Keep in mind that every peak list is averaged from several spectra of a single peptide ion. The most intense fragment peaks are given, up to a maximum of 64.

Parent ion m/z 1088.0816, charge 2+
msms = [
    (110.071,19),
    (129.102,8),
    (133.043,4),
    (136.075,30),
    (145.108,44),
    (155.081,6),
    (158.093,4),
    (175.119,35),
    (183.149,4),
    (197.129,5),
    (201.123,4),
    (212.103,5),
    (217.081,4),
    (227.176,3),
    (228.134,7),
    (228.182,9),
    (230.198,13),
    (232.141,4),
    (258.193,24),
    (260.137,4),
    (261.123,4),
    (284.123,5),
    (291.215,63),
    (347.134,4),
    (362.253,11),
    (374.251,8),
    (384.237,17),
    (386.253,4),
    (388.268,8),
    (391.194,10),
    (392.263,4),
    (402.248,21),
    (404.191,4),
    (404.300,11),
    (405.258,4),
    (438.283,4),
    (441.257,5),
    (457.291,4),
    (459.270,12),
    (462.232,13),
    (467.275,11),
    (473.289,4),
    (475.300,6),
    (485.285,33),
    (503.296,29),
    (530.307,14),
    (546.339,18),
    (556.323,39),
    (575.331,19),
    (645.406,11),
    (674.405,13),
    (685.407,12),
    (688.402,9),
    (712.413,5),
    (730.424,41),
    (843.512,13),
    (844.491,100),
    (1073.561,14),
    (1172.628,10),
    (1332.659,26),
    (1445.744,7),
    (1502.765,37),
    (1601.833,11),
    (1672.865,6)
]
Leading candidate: (itraq4)-LGSTAVGIC(cam)VNDGVILASER
How sure: 99%
Not ruled out: none in contention
Formula: C89[13C]3H159N26[15N]O31S; Intensity explained: 63%; Residues whose order the peaks leave open: G2-S3, N11-D12, G13-V14, S18-E19
Fragment matches: y1 at 175.119; y3 at 391.194; y4 at 462.232; y6 at 688.402; y8 at 844.491; y10 at 1073.561; y11 at 1172.628; y12 at 1332.659; y13 at 1445.744; y14 at 1502.765; y15 at 1601.833; y16 at 1672.865; b1 at 258.193; b3 at 402.248; b4 at 503.296; b7 at 730.424; b8 at 843.512; y1-NH3 at 158.093; b3-H2O at 384.237; b4-H2O at 485.285; b5-H2O at 556.323; b7-H2O at 712.413; a1 at 230.198; a3 at 374.251; a4 at 475.300; SE internal at 217.081; IL internal at 227.176; AVG internal at 228.134; imm. C(cam) at 133.043; whole tag at 145.108

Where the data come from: The sample under study is from Plasmodium falciparum. Spectra were acquired by HCD fragmentation.